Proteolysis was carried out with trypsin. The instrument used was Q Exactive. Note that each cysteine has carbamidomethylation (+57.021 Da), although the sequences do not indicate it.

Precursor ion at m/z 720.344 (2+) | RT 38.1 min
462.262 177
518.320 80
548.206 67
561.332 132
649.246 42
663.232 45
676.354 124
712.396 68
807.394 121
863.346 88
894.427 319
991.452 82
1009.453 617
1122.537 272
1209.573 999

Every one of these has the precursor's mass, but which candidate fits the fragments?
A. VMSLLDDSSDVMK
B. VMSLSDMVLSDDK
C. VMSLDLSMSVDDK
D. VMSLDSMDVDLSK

D = VMSLDSMDVDLSK.

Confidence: 0.99
Labelled peaks:
- y4, 462.262
- y5, 561.332
- y6, 676.354
- y7, 807.394
- y8, 894.427
- y9-H2O, 991.452
- y9, 1009.453
- y10, 1122.537
- y11, 1209.573